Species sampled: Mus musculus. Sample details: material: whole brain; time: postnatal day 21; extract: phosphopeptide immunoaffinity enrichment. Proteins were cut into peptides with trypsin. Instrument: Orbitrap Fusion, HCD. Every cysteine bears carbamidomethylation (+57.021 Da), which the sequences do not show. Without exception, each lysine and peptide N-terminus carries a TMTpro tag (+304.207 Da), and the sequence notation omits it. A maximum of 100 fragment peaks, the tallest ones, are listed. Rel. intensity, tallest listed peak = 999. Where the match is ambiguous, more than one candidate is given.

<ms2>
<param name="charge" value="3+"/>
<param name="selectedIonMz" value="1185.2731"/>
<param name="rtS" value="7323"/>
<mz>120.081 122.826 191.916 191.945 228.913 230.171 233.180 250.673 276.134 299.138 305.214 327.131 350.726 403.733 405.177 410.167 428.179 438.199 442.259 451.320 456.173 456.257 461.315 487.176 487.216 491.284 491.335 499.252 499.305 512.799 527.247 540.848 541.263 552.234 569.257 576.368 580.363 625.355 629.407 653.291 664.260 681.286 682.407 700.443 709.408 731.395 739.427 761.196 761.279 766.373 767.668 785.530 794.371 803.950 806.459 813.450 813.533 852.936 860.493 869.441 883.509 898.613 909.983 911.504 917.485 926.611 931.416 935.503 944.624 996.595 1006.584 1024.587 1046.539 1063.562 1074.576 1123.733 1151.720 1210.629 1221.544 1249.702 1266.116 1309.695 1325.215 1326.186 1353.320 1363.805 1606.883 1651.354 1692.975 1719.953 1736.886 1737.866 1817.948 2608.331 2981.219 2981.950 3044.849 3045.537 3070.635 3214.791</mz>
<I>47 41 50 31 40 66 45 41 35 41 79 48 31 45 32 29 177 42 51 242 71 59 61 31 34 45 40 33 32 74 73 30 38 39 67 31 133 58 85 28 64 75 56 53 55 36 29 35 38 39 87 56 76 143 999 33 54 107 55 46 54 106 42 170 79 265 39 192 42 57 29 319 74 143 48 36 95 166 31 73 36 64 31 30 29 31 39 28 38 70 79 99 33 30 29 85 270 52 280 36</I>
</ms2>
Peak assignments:
120.081	imm(F)
276.134	int(FQ)
299.138	int(PSN)
305.214	tag ion
327.131	int(PDN)
350.726	b4-H3PO4++
403.733	y4++
405.177	int(FQE)
428.179	int(PSNE)
438.199	int(PGAPD)
451.320	y1
456.173	int(PDNE)
456.257	b5++
461.315	b1
512.799	b6++
527.247	int(PSNEV)
540.848	b8-H3PO4++
569.257	int(PDNEL)
576.368	b9-H3PO4++
580.363	y2
625.355	b9++
629.407	b3-H3PO4
682.407	b11-H3PO4++
700.443	b4-H3PO4
709.408	y3
731.395	b11++
739.427	b12-H3PO4++
803.950	b13-H3PO4++
806.459	y4
813.533	b5-H3PO4
852.936	b13++
860.493	b14-H3PO4++
883.509	a5
911.504	b5
917.485	y5-H2O
926.611	b6-H3PO4
935.503	y5
996.595	a6
1006.584	b6-H2O
1024.587	b6
1046.539	y6-NH3
1063.562	y6
1151.720	b9-H3PO4
1210.629	y7
1249.702	b9
1309.695	y8
1363.805	b11-H3PO4
1606.883	b13-H3PO4
1817.948	b14
Hits:
1. RVS[+79.9663]AILPGAPDNELPSNEVFQEPEEK: 0.99
Modified residues: phosphorylation on S3
Monoisotopic mass: 3552.7998 Da
Explained intensity: 64%
Cleavages seen: 15 of 25
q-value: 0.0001
Source protein: Protein Niban 1 (Niban1, Q3UW53)
Location: 599-624
Organism: Mus musculus
Precursor neutral mass: 3552.797 Da